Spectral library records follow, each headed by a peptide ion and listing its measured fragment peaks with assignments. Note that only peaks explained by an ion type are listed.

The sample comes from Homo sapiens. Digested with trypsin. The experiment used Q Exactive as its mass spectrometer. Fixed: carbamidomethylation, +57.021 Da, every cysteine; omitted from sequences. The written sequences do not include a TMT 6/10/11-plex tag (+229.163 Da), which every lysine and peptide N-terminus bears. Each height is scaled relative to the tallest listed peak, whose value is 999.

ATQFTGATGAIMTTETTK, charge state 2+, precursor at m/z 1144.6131
    212.103;58 internal TQ-H2O
    230.113;157 internal TQ
    230.170;999 intact tag
    273.212;159 a1
    301.151;43 internal ATGA
    301.207;383 b1
    374.259;132 a2
    376.276;240 y1
    402.255;345 b2
    477.323;109 y2
    502.317;229 a3
    512.302;81 b3-H2O
    530.313;398 b3
    578.372;111 y3
    649.386;127 a4
    659.367;50 b4-H2O
    677.381;221 b4
    707.412;79 y4
    778.428;98 b5
    808.460;120 y5
    835.451;158 b6
    906.487;166 b7
    909.508;88 y6
    1007.538;81 b8
    1040.542;70 y7
    1064.557;103 b9
    1107.597;71 a10
    1135.596;93 b10
Reliability: 99%

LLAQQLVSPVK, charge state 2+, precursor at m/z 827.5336
    230.170;999 intact tag
    242.150;18 internal QL
    315.260;296 a1
    328.161;29 internal AQQ
    343.254;680 b1
    376.276;473 y1
    428.343;62 a2
    441.245;60 internal LAQQ
    456.339;421 b2
    475.343;30 y2
    499.380;24 a3
    527.376;266 b3
    572.398;542 y3
    627.440;82 a4
    655.434;259 b4
    659.430;551 y4
    755.498;80 a5
    758.501;181 y5
    783.492;438 b5
    868.579;31 a6
    871.581;109 y6
    896.578;312 b6
    967.646;27 a7
    982.610;25 y7-NH3
    995.644;171 b7
    999.636;56 y7
    1065.649;18 b8-NH3
    1082.677;104 b8
    1127.704;20 y8
Reliability: 99%

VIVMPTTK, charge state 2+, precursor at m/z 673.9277
    104.053;19 imm(M)
    171.113;16 internal PT-CO
    181.097;11 internal PT-H2O
    185.165;47 internal IV-CO
    199.108;12 internal PT
    213.160;48 internal IV
    230.170;999 intact tag
    301.244;393 a1
    329.239;655 b1
    330.147;10 internal MPT
    376.276;153 y1
    414.328;93 a2
    442.323;538 b2
    459.313;11 y2-H2O
    477.324;147 y2
    513.396;75 a3
    541.391;335 b3
    560.359;13 y3-H2O
    578.371;62 y3
    657.412;32 y4-H2O
    806.465;146 y5
    905.533;45 y6
    1018.616;41 y7
Reliability: 99%

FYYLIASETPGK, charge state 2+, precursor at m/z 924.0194
    120.081;53 imm(F)
    136.076;83 imm(Y)
    230.170;999 intact tag
    249.160;24 internal YL-CO
    277.155;29 internal YL
    299.139;49 internal YY-CO
    327.134;68 internal YY
    349.243;250 a1
    376.276;166 y1
    377.238;494 b1
    433.296;68 y2
    440.218;26 internal YYL
    512.307;157 a2
    530.349;556 y3
    540.302;572 b2
    631.397;126 y4
    675.369;219 a3
    703.365;642 b3
    742.427;22 y5-H2O
    760.437;45 y5
    788.454;97 a4
    816.448;430 b4
    847.472;70 y6
    901.535;34 a5
    918.509;114 y7
    929.532;153 b5
    1000.569;116 b6
    1031.593;55 y8
    1069.589;22 b7-H2O
    1087.602;35 b7
    1144.680;23 y9
    1198.638;24 b8-H2O
Reliability: 99%